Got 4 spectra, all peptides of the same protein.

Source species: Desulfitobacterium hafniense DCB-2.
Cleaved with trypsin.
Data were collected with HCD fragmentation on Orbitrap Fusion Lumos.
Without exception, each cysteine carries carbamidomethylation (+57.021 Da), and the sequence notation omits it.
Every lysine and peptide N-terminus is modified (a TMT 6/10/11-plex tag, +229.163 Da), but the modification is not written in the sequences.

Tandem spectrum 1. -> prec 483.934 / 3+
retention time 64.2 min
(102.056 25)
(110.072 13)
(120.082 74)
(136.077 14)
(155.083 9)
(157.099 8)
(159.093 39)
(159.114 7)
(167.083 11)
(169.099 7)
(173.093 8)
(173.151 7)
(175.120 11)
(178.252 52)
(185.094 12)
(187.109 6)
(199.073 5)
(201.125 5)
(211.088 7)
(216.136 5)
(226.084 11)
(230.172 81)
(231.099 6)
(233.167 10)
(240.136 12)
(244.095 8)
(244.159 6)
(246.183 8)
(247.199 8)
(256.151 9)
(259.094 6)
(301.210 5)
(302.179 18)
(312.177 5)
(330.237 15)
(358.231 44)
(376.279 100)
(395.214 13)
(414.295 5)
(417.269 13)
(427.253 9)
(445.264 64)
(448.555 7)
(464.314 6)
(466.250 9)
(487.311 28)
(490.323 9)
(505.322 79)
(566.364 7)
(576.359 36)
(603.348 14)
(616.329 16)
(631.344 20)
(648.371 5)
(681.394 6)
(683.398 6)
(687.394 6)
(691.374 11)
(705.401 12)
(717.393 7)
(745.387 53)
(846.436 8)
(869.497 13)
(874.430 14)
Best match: QSWNEAEK (99%)
Assigned peaks: Imm-E = 102.056; Imm-W = 159.093; internal NE-H2O = 226.084; tag ion = 230.172; internal NE = 244.095; y2-H2O^2+ = 244.159; a1 = 330.237; b1 = 358.231; y1 = 376.279; a2 = 417.269; b2-H2O = 427.253; b2 = 445.264; y2-H2O = 487.311; y2 = 505.322; y3 = 576.359; a3 = 603.348; b3 = 631.344; y4-H2O = 687.394; y4 = 705.401; a4 = 717.393; b4 = 745.387; a5 = 846.436; b5 = 874.430

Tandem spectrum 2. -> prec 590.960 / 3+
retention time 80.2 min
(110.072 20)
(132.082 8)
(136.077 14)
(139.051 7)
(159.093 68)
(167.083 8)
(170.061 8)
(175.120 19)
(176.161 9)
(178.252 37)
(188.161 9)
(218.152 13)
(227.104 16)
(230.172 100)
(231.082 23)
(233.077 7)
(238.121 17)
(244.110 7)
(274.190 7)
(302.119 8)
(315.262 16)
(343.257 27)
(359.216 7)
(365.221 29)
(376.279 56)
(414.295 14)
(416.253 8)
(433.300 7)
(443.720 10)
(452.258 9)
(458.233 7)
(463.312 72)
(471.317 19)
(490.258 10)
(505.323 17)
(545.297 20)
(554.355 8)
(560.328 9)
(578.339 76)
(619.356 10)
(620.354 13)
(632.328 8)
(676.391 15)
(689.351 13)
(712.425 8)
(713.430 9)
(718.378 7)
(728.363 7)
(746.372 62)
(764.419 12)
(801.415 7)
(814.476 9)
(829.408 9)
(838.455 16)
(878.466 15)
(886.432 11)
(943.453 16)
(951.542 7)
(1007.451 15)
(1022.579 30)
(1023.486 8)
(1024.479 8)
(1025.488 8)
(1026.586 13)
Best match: WESGGM(+15.99)GGWDSK (99%)
Assigned peaks: Imm-W = 159.093; tag ion = 230.172; y1 = 376.279; b1 = 416.253; y2 = 463.312; b2 = 545.297; y3-H2O = 560.328; y3 = 578.339; b3 = 632.328; b4 = 689.351; a5 = 718.378; b5-H2O = 728.363; b5 = 746.372; y4 = 764.419; b6-CH4SO = 829.408; y6 = 878.466; b7-CH4SO = 886.432; b8-CH4SO = 943.453; b8 = 1007.451

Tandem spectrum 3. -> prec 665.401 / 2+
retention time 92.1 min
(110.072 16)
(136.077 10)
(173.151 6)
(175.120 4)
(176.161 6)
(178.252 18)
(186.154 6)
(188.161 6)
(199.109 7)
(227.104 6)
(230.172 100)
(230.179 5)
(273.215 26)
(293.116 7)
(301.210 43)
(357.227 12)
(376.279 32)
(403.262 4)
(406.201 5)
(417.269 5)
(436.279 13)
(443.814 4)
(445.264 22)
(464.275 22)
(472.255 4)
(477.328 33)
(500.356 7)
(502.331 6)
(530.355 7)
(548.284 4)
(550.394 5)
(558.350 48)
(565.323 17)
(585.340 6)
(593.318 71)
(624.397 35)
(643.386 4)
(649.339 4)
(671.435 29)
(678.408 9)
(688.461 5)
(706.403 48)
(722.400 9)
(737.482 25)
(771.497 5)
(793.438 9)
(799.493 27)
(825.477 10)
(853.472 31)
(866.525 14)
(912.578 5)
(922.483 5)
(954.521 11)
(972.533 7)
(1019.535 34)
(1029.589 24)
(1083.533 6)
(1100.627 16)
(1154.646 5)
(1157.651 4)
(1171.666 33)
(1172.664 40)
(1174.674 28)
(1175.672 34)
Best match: AYELFTK (99%)
Assigned peaks: Imm-Y = 136.077; tag ion = 230.172; a1 = 273.215; internal YE = 293.116; b1 = 301.210; y1 = 376.279; internal YEL = 406.201; a2 = 436.279; b2 = 464.275; y2 = 477.328; a3 = 565.323; b3 = 593.318; y3 = 624.397; a4 = 678.408; b4 = 706.403; y4 = 737.482; a5 = 825.477; b5 = 853.472; y5 = 866.525; b6 = 954.521; y6 = 1029.589

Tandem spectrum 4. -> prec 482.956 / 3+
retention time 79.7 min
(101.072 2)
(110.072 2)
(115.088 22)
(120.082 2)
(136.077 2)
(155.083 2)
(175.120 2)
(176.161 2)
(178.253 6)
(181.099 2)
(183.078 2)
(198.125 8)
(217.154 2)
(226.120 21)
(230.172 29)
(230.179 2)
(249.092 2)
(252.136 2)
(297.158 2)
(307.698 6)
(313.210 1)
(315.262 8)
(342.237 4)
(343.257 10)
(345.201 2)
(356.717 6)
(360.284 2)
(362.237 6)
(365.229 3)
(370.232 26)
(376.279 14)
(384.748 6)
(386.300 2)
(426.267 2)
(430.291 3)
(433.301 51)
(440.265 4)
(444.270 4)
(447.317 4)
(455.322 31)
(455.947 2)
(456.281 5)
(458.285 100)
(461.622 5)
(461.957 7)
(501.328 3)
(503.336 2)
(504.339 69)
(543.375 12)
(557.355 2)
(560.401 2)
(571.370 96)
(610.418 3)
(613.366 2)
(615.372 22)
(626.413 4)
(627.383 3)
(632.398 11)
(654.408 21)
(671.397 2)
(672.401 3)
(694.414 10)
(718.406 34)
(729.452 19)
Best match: IDLM(+15.99)PQAGK (99%)
Assigned peaks: Imm-Q = 101.072; internal PQ-CO = 198.125; y2^2+ = 217.154; internal PQ = 226.120; tag ion = 230.172; internal PQA = 297.158; a1 = 315.262; b1 = 343.257; y5-NH3^2+ = 356.717; y5^2+ = 365.229; y1 = 376.279; a2 = 430.291; y2 = 433.301; b2 = 458.285; parent-CH4SO^3+ = 461.622; parent-CH4SO^3+ isotope = 461.957; y3 = 504.339; a3 = 543.375; b3 = 571.370; y4-NH3 = 615.372; y4 = 632.398; b4-CH4SO = 654.408; b4 = 718.406; y5 = 729.452

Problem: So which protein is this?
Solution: ATP-dependent endonuclease of the OLD family-like protein (Dhaf_4449, B8FVQ2).

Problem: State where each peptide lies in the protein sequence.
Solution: AYELFTK (43-49), QSWNEAEK (116-123), WESGGMGGWDSK (125-136), IDLMPQAGK (221-229).

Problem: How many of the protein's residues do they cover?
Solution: Together they cover 36 out of 564 residues (6%).